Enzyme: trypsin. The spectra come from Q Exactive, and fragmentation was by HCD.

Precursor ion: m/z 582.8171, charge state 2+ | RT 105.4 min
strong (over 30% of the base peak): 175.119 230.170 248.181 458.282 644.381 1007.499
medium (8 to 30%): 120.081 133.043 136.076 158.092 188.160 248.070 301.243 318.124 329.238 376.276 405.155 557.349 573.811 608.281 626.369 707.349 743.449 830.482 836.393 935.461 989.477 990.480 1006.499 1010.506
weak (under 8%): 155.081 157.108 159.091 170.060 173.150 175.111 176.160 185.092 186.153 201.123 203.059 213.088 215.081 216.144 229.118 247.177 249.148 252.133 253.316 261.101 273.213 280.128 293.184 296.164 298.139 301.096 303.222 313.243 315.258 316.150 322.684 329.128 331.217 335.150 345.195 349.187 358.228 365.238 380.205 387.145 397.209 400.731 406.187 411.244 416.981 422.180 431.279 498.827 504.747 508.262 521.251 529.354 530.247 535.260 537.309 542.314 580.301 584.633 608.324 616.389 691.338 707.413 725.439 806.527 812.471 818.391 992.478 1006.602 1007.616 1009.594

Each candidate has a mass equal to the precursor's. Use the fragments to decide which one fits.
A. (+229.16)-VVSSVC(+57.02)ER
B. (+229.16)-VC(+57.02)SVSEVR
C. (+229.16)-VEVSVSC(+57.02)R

C

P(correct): 0.99
Labelled peaks:
175.12: y1
335.15: y2
422.18: y3
521.25: y4
608.28: y5
707.35: y6
836.39: y7
329.24: b1
458.28: b2
557.35: b3
644.38: b4
743.45: b5
830.48: b6
157.11: y1-H2O
158.09: y1-NH3
318.12: y2-NH3
405.16: y3-NH3
626.37: b4-H2O
725.44: b5-H2O
812.47: b6-H2O
301.24: a1
529.35: a3
616.39: a4
573.81: precursor-H2O 2+
298.14: EVS-H2O internal
316.15: EVS internal
133.04: immonium C(cam)
230.17: intact tag